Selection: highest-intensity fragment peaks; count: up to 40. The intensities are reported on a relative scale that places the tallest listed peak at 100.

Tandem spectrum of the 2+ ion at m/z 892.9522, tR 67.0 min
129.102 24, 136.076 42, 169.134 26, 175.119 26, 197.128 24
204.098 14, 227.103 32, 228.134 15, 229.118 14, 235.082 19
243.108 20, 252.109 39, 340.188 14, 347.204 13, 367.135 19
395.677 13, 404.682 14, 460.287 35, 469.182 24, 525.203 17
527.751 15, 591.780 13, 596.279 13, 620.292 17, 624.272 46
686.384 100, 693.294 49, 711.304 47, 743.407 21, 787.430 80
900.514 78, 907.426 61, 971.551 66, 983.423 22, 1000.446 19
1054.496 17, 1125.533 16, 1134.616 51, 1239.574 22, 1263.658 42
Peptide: (cam)-QYHLSANEINQIINA
Chance of being right: 20%
Not ruled out: QYH(cam)LSANEINQIINA (prob. 15%)
Neutral mass: 1783.890 Da
Peak assignments (best match):
  204.098 y2
  1000.446 b8
  469.182 b3-NH3
  983.423 b8-NH3
  136.076 imm Y

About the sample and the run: Sample: Escherichia coli. Cleaved with trypsin. The peptide ions were fragmented by HCD; the mass spectrometer was Q Exactive.